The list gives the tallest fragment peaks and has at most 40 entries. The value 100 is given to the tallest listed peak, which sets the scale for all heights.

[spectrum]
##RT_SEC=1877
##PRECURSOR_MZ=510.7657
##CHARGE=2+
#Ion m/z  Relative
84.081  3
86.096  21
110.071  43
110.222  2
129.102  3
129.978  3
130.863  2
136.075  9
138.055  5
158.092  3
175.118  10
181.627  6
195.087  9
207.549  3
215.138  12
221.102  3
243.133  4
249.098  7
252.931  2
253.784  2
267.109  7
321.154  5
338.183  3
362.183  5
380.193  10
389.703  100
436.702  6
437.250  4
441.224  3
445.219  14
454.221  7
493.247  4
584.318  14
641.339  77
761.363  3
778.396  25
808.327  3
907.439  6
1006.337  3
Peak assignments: 175.118 = y1, 338.183 = y2, 437.250 = y3, 584.318 = y4, 641.339 = y5, 778.396 = y6, 389.703 = y6++, 907.439 = y7, 454.221 = y7++, 243.133 = b2, 380.193 = b3, 158.092 = y1-NH3, 321.154 = y2-NH3, 761.363 = y6-NH3, 445.219 = y7-H2O++, 362.183 = b3-H2O, 215.138 = a2, 195.087 = int HG, 249.098 = int EH-H2O, 267.109 = int EH, 441.224 = int HGFV, 86.096 = imm L/I, 110.071 = imm H, 136.075 = imm Y
Putative IDs:
  LEHGFVYR	99%
Explained intensity: 89% | Peptide ends: one end was not made by the enzyme | Residues the ladder does not order: none

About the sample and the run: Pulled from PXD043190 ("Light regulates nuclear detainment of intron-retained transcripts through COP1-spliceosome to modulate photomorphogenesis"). Organism of origin: Arabidopsis thaliana. Sample details: genotype: DCS2 overexpression (YFP tag); treatment: immunoprecipitation bait DCS2 (YFP tag). Peptides were generated by digestion with trypsin. Setup: Orbitrap Fusion, HCD.